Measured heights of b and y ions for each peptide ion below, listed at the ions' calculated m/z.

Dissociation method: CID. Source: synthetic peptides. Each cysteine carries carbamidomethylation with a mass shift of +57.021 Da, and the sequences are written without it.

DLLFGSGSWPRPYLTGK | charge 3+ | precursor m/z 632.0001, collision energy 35
    204.134  1 [y2]
    229.118  11 [b2]
    305.182  1 [y3]
    342.202  16 [b3]
    417.745  1 [y7(2+)]
    418.266  1 [y4]
    466.272  3 [y8(2+)]
    489.271  10 [b4]
    546.292  2 [b5]
    559.311  2 [y9(2+)]
    581.329  1 [y5]
    602.827  1 [y10(2+)]
    608.809  1 [b11(2+)]
    674.854  6 [y12(2+)]
    678.382  1 [y6]
    690.346  1 [b7]
    703.365  59 [y13(2+)]
    776.899  100 [y14(2+)]
    777.378  100 [b8]
    795.409  1 [b14(2+)]
    833.441  46 [y15(2+)]
    834.483  16 [y7]
    874.444  1 [b16(2+)]
    889.983  1 [y16(2+)]
    931.536  1 [y8]
    963.457  1 [b9]
    1060.510  1 [b10]
    1117.615  1 [y9]

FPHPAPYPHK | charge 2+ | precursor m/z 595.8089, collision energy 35
    245.128  1 [b2]
    284.172  1 [y2]
    321.174  1 [y5(2+)]
    324.169  1 [b6(2+)]
    356.692  1 [y6(2+)]
    381.224  1 [y3]
    382.187  3 [b3]
    405.219  4 [y7(2+)]
    405.700  1 [b7(2+)]
    454.227  1 [b8(2+)]
    473.748  100 [y8(2+)]
    479.240  1 [b4]
    522.275  1 [y9(2+)]
    544.288  1 [y4]
    550.277  1 [b5]
    641.341  1 [y5]
    712.378  2 [y6]
    809.430  7 [y7]
    810.393  3 [b7]
    907.446  1 [b8]
    946.489  1 [y8]
    1043.542  1 [y9]
    1044.505  1 [b9]

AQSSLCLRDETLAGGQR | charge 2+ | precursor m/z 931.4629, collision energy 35
    287.135  1 [b3]
    303.178  1 [y2]
    360.199  4 [y3]
    374.167  1 [b4]
    416.220  1 [y8(2+)]
    417.220  12 [y4]
    487.251  4 [b5]
    488.258  15 [y5]
    516.251  1 [b9(2+)]
    601.342  12 [y6]
    608.326  7 [y11(2+)]
    631.296  15 [b11(2+)]
    647.282  1 [b6]
    688.341  6 [y12(2+)]
    702.389  47 [y7]
    723.356  1 [b13(2+)]
    751.867  2 [b14(2+)]
    760.366  4 [b7]
    780.378  2 [b15(2+)]
    788.399  11 [y14(2+)]
    831.432  100 [y8]
    844.407  2 [b16(2+)]
    916.467  22 [b8]
    946.459  27 [y9]
    1031.494  83 [b9]
    1102.560  50 [y10]
    1160.536  32 [b10]
    1215.644  11 [y11]
    1261.584  8 [b11]
    1374.668  19 [b12]
    1375.675  17 [y12]
    1445.705  19 [b13]
    1488.759  3 [y13]
    1502.727  7 [b14]
    1559.748  9 [b15]
    1687.807  20 [b16]

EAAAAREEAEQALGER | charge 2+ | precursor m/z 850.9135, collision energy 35
    272.124  1 [b3]
    304.162  1 [y2]
    343.161  1 [b4]
    361.183  5 [y3]
    414.198  2 [b5]
    437.225  1 [y8(2+)]
    450.215  2 [b9(2+)]
    474.267  7 [y4]
    545.304  8 [y5]
    566.267  2 [y10(2+)]
    570.299  7 [b6]
    578.765  1 [b11(2+)]
    614.284  4 [b12(2+)]
    644.318  6 [y11(2+)]
    673.363  19 [y6]
    699.336  7 [b14(2+)]
    699.342  7 [b7]
    715.355  5 [y13(2+)]
    750.874  12 [y14(2+)]
    786.392  100 [y15(2+)]
    802.405  12 [y7]
    828.385  74 [b8]
    873.442  23 [y8]
    899.422  8 [b9]
    1002.485  11 [y9]
    1028.464  18 [b10]
    1131.528  12 [y10]
    1156.523  6 [b11]
    1227.560  8 [b12]
    1340.644  16 [b13]
    1358.666  1 [y12]
    1397.666  7 [b14]
    1500.740  1 [y14]
    1526.708  12 [b15]
    1571.777  1 [y15]

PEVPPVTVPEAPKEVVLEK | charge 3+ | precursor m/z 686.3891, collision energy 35
    195.123  1 [y3(2+)]
    227.103  7 [b2]
    276.155  1 [y2]
    294.192  2 [y5(2+)]
    326.171  9 [b3]
    358.713  1 [y6(2+)]
    389.239  1 [y3]
    423.224  1 [b4]
    471.287  1 [y8(2+)]
    488.308  1 [y4]
    506.806  1 [y9(2+)]
    520.277  4 [b5]
    587.376  1 [y5]
    619.853  7 [y11(2+)]
    669.387  1 [y12(2+)]
    671.374  1 [b13(2+)]
    716.419  1 [y6]
    719.911  1 [y13(2+)]
    720.393  2 [b7]
    735.896  1 [b14(2+)]
    769.445  1 [y14(2+)]
    785.430  1 [b15(2+)]
    817.972  8 [y15(2+)]
    819.461  3 [b8]
    834.964  1 [b16(2+)]
    844.514  1 [y7]
    866.498  100 [y16(2+)]
    916.032  21 [y17(2+)]
    916.514  21 [b9]
    941.567  1 [y8]
    956.027  1 [b18(2+)]
    980.554  2 [y18(2+)]
    1012.604  1 [y9]
    1045.556  1 [b10]
    1116.594  1 [b11]
    1141.646  1 [y10]
    1213.646  1 [b12]
    1238.699  3 [y11]
    1337.767  1 [y12]
    1438.815  1 [y13]
    1537.884  1 [y14]
    1634.936  1 [y15]

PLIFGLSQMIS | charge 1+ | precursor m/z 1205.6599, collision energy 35
    471.297  2 [b4]
    478.233  1 [y4]
    528.318  5 [b5]
    565.265  1 [y5]
    641.402  10 [b6]
    678.349  3 [y6]
    728.434  9 [b7]
    735.371  10 [y7]
    856.493  20 [b8]
    882.439  15 [y8]
    987.533  47 [b9]
    995.523  6 [y9]
    1100.617  100 [b10]
    1108.607  1 [y10]

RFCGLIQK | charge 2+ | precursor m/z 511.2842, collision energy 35
    147.113  3 [y1]
    251.173  1 [y4(2+)]
    261.118  1 [b4(2+)]
    275.171  9 [y2]
    304.177  3 [b2]
    317.660  2 [b5(2+)]
    359.699  1 [y6(2+)]
    374.202  3 [b6(2+)]
    388.255  8 [y3]
    433.234  1 [y7(2+)]
    438.231  1 [b7(2+)]
    464.207  3 [b3]
    501.340  1 [y4]
    521.229  7 [b4]
    558.361  2 [y5]
    634.313  59 [b5]
    718.392  2 [y6]
    747.397  100 [b6]
    865.460  3 [y7]
    875.456  62 [b7]

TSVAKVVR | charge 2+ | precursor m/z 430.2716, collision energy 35
    175.119  14 [y1]
    189.087  12 [b2]
    244.147  1 [b5(2+)]
    251.179  5 [y4(2+)]
    274.187  14 [y2]
    286.698  11 [y5(2+)]
    288.155  13 [b3]
    336.232  100 [y6(2+)]
    343.216  1 [b7(2+)]
    359.193  12 [b4]
    373.256  45 [y3]
    379.748  51 [y7(2+)]
    487.287  3 [b5]
    501.351  54 [y4]
    572.388  97 [y5]
    586.356  6 [b6]
    671.456  31 [y6]
    685.424  7 [b7]
    758.488  2 [y7]

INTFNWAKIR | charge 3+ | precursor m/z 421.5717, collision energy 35
    175.119  1 [y1]
    228.134  14 [b2]
    244.171  1 [y4(2+)]
    288.203  1 [y2]
    329.182  3 [b3]
    337.211  1 [y5(2+)]
    394.232  5 [y6(2+)]
    467.767  9 [y7(2+)]
    476.250  1 [b4]
    487.335  1 [y4]
    488.256  1 [b8(2+)]
    518.290  100 [y8(2+)]
    544.798  1 [b9(2+)]
    575.312  51 [y9(2+)]
    590.293  1 [b5]
    673.414  1 [y5]
    776.373  1 [b6]
    787.457  1 [y6]
    934.526  1 [y7]
    975.505  1 [b8]